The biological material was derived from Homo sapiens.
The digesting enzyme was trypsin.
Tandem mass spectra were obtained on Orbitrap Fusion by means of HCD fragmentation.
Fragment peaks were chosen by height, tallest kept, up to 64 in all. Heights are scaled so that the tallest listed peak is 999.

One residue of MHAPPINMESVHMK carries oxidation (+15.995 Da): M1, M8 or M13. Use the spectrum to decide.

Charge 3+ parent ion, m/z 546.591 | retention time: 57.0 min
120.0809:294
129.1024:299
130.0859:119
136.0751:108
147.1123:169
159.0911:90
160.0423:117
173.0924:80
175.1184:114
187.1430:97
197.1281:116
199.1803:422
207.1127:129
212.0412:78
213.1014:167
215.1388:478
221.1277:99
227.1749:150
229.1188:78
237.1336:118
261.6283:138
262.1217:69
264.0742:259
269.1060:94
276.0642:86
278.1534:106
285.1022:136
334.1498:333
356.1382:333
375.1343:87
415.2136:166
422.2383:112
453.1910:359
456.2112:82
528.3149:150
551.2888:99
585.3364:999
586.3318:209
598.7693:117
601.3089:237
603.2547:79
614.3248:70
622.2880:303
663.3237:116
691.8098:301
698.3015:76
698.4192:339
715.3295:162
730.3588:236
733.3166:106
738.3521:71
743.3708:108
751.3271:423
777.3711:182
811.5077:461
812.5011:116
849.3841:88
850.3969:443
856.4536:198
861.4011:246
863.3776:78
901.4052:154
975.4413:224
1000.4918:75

Evidence: b3 at 356.1382, b4 at 453.1910 and y7 at 861.4011. Fits M1. Does not fit M8. Ion(s) b3 at 356.1382, b4 at 453.1910 and y7 at 861.4011: match for M1, no match for M13. Site = M1; peptide = M(+15.99)HAPPINMESVHMK.

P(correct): 99%
Ions assigned: y1 (147.11); y2 (278.15); y3 (415.21); y5 (601.31); y6 (730.36); y7 (861.40); y8 (975.44); b2 (285.10); b3 (356.14); b4 (453.19); b6 (663.32); b7 (777.37); y1-H2O (129.10); y1-NH3 (130.09); internal NME (375.13); internal PPIN (422.24)